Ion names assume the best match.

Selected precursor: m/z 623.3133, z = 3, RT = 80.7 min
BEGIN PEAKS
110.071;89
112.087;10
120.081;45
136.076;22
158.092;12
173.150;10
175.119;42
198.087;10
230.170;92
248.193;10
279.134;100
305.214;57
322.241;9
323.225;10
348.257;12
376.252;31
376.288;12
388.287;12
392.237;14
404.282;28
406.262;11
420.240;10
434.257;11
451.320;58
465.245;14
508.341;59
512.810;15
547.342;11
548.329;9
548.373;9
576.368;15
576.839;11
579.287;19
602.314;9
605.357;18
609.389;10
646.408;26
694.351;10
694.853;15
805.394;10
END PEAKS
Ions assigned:
175.119: y1 +R
465.245: b1 +(+304.21)-C(+57.02)
579.287: b2 +N
158.092: y1-NH3
112.087: imm(R-NH3)
120.081: imm(F)
305.214: intact tag
Rank 1: (+304.21)-C(+57.02)NVPNMGFQNQVR
Estimated confidence: 0.90
Modifications: a TMTpro tag on the N-terminus and carbamidomethylation on C1; Precursor mass error: +1.4 ppm; Matched intensity: 20%; Bonds covered: 3 of 12; Organism: Homo sapiens; Observed mass: 1866.918 Da; Stretches of unproven order: V3-V12

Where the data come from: Species of origin: Homo sapiens. The digest was prepared with trypsin. Acquisition: HCD on Orbitrap Exploris 480.